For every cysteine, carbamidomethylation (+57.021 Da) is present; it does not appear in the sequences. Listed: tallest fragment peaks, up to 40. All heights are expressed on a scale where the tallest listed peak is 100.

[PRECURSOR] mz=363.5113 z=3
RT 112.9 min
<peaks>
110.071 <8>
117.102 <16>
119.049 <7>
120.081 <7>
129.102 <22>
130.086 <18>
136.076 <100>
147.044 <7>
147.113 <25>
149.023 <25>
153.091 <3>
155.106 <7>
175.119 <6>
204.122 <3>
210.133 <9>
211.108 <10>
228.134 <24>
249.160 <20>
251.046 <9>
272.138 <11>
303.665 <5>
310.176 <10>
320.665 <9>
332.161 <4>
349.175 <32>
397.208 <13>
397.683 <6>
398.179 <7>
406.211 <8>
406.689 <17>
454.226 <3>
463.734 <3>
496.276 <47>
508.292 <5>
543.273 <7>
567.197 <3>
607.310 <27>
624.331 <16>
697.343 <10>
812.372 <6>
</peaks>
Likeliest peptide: YIDGPHCVK [99%]
Modifications: only the fixed ones; Elemental formula: C48H73N13O14S; Calculated mass: 1087.5121 Da; Error: +0.0 ppm; Backbone bonds with an ion: 6 of 8; Neutral mass: 1087.512 Da
What each peak is:
<peaks>
110.071 <8> immonium H
117.102 <16> none
119.049 <7> none
120.081 <7> none
129.102 <22> y1-H2O
130.086 <18> y1-NH3
136.076 <100> immonium Y
147.044 <7> none
147.113 <25> y1
149.023 <25> none
153.091 <3> none
155.106 <7> none
175.119 <6> none
204.122 <3> none
210.133 <9> none
211.108 <10> none
228.134 <24> none
249.160 <20> a2
251.046 <9> none
272.138 <11> y4 2+
303.665 <5> none
310.176 <10> none
320.665 <9> y5 2+
332.161 <4> none
349.175 <32> y6 2+
397.208 <13> none
397.683 <6> y7-H2O 2+
398.179 <7> y7-NH3 2+
406.211 <8> y3
406.689 <17> y7 2+
454.226 <3> y8-H2O 2+
463.734 <3> none
496.276 <47> none
508.292 <5> none
543.273 <7> y4
567.197 <3> none
607.310 <27> none
624.331 <16> none
697.343 <10> y6
812.372 <6> y7
</peaks>

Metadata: organism=Homo sapiens. The sample: extract: multidrug inhibitor bead kinase enrichment; method: 2 m monolithic silica-C18 column, Q Exactive. Fragment ions were generated by HCD.